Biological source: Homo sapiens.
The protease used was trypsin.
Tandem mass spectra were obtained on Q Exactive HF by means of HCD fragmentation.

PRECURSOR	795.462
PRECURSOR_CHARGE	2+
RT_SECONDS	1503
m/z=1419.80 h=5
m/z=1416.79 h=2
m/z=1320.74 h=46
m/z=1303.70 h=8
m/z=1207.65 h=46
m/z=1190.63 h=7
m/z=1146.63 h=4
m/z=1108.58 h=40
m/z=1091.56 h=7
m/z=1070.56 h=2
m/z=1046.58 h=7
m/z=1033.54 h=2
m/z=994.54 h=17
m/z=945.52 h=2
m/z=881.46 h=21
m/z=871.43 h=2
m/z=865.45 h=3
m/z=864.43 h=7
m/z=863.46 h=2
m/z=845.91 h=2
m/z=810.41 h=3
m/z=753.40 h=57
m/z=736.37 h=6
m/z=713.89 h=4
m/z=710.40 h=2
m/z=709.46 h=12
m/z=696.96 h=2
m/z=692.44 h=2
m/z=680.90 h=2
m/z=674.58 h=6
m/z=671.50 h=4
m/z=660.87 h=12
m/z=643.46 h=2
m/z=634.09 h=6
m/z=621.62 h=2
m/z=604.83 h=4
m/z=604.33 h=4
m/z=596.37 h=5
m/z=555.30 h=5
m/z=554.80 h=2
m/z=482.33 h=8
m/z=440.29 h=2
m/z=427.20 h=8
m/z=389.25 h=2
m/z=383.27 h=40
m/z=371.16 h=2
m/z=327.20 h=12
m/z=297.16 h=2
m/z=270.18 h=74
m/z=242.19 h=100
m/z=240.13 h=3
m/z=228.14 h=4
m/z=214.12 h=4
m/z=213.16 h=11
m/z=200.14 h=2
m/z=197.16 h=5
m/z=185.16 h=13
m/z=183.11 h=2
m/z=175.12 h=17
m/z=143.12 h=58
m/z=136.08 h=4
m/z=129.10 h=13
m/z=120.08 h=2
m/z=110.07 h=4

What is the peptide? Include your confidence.
* (+57.02)-LVIVNLQPTKHDR	85%

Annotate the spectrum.
110.07 Imm-H, 143.12 a1, 175.12 y1, 185.16 internal VI-CO, 200.14 internal NL-CO, 213.16 internal VI, 214.12 internal VN, 228.14 internal NL, 242.19 a2, 270.18 b2, 327.20 internal IVN, 383.27 b3, 427.20 y3, 440.29 internal IVNL, 482.33 b4, 554.80 y9²⁺, 555.30 y4, 596.37 b5, 604.33 y10²⁺, 604.83 y10²⁺+i, 660.87 y11²⁺, 692.44 b6-NH3, 709.46 b6, 736.37 y6-NH3, 753.40 y6, 864.43 y7-NH3, 881.46 y7, 994.54 y8, 1091.56 y9-NH3, 1108.58 y9, 1190.63 y10-NH3, 1207.65 y10, 1303.70 y11-NH3, 1320.74 y11, 1419.80 y12